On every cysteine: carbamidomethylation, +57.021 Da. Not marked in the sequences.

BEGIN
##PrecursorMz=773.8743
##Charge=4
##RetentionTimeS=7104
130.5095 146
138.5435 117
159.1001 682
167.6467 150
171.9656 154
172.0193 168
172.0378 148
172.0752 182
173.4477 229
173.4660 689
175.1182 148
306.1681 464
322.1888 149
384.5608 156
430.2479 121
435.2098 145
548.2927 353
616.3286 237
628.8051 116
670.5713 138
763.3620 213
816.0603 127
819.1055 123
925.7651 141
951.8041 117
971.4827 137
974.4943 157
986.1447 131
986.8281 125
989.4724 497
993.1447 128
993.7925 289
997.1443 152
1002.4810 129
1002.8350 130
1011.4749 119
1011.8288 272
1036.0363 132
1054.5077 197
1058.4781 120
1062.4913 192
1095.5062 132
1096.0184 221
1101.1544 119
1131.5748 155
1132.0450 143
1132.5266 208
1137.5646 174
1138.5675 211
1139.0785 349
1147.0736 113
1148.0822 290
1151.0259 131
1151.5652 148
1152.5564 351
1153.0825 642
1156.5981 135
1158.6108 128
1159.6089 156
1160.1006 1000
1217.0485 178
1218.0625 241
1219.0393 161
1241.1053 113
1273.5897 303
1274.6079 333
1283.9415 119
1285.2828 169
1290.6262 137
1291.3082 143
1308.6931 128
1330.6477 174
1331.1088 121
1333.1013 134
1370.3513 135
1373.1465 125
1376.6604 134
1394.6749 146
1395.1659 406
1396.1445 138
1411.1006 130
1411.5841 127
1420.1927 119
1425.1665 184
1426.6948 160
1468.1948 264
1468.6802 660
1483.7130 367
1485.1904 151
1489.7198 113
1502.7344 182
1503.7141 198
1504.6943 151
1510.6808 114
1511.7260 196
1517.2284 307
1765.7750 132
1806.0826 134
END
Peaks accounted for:
- 175.1182: y1
- 322.1888: y2
- 159.1001: z1
- 306.1681: z2
- 435.2098: z3
- 548.2927: z4
- 1489.7198: z12
- 1095.5062: c18^2
- 1152.5564: c19^2
- 1217.0485: c20^2
- 1273.5897: c21^2
- 1394.6749: c23^2
- 1468.1948: c24^2
- 1395.1659: c23^2 iso1
Best match: (pyro)-QEAENHRLQQELQDARDQNELLEFR
Confidence: highly likely
Other contenders: none in contention
PTMs: cyclisation to pyroglutamate on the N-terminus
Error: -0.9 ppm
Taxon: Mus musculus
Measured neutral mass: 3091.468 Da

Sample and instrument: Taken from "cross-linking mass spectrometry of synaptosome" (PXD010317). Organism of origin: Mus musculus. Recorded for this sample: run type: fraction series; strain: C57BL/6; material: hippocampus; extract: synaptosome fraction; treatment: DSSO cross-linking; fraction: SCX fraction 19. The peptides result from digestion with trypsin. Instrument: LTQ Orbitrap Elite, ETD.